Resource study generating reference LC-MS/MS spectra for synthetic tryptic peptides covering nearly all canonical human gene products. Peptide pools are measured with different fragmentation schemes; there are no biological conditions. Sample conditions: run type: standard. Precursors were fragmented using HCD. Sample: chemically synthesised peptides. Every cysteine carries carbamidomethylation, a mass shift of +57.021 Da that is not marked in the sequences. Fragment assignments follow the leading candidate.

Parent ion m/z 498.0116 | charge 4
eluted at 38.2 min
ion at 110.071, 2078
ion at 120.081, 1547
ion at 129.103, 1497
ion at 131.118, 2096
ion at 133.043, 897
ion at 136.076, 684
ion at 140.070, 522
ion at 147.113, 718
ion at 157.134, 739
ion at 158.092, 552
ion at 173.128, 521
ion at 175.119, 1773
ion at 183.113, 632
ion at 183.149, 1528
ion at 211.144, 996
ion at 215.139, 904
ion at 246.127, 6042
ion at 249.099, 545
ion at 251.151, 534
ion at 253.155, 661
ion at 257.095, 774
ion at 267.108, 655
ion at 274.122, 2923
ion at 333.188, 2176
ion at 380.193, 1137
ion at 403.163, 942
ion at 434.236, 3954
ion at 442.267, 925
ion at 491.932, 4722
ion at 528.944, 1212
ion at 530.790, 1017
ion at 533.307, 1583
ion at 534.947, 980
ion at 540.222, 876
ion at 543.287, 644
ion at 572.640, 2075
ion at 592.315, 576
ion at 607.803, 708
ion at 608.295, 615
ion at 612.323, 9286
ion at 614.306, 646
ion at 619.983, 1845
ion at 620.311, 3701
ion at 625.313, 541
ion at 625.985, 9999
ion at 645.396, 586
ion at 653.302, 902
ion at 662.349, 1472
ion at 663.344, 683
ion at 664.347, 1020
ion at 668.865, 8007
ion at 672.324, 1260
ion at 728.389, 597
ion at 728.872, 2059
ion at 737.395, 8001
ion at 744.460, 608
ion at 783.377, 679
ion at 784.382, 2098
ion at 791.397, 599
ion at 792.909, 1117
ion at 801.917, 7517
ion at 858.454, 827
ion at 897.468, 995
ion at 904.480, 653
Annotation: 175.119 (y1 +R), 333.188 (y3 +GT), 434.236 (y4 +T), 533.307 (y5 +V), 662.349 (y6 +E), 791.397 (y7 +E), 904.480 (y8 +L), 530.790 (y9^2 +R), 612.323 (y10^2 +Y), 668.865 (y11^2 +I), 737.395 (y12^2 +H), 491.932 (y12^3), 801.917 (y13^2 +E), 534.947 (y13^3), 858.454 (y14^2 +L), 572.640 (y14^3), 625.985 (y15^3 +C), 274.122 (b2 +LC), 653.302 (b5 +LEH), 543.287 (b8^2 +IYR), 664.347 (b10^2 +LE), 728.872 (b11^2 +E), 158.092 (y1-17), 728.389 (y12-18^2), 792.909 (y13-18^2), 246.127 (a2), 625.313 (a5), 249.099 (internal EH-18), 251.151 (internal HI), 267.108 (internal EH), 380.193 (internal LEH), 403.163 (internal CLE), 540.222 (internal CLEH), 110.071 (imm(H)), 133.043 (imm(C(cam))), 136.076 (imm(Y))
Best candidate: LCLEHIYRLEEVTGTR
Confidence in the match: 0.99
Alternatives: n/a
Modified residues: only the fixed ones
Formula: C86H141N25O27S
Calculated monoisotopic mass: 1988.0149 Da
Precursor error: +1.2 ppm
Precursor neutral mass: 1988.017 Da
Residues whose order the peaks leave open: G14-T15